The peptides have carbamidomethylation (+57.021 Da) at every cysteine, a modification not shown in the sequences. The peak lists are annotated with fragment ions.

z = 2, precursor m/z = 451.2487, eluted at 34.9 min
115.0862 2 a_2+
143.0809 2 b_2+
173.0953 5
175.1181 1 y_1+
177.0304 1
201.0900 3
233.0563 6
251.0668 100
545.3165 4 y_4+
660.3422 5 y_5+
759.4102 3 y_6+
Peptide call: AAVDWIAR
Confidence in the match: 90%
Mods: none
Molecular formula: C41H64N12O11
Precursor error: +1.2 ppm
Explained intensity: 13%
Bonds covered: 4 of 7
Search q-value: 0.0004
Protein match: Short-chain dehydrogenase/reductase SDR (MSMEI_0857, I7FX58)
Order not shown by the fragments: W5-A7

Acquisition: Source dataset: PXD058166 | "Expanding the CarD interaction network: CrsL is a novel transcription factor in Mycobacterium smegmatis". Sampled organism(s): Mycolicibacterium smegmatis. FLAG pull-downs were used to find interaction partners of the essential transcription factor CarD and of ApeB in Mycobacterium smegmatis. Eluates from CarD-FLAG, ApeB-FLAG and untagged wild-type strains were analysed at exponential and stationary growth phase, one run each. Sample conditions: material: cells; genotype: ApeB-FLAG; treatment: anhydrotetracycline induction; dose: 10 ng/mL anhydrotetracycline; time: stationary phase (24 h); medium: Middlebrook 7H9 with 0.2% glycerol and 0.05% Tween 80; extract: anti-FLAG immunoprecipitation eluate. The proteins underwent trypsin digestion. Fragment spectra were generated by HCD and measured on Orbitrap Fusion Lumos.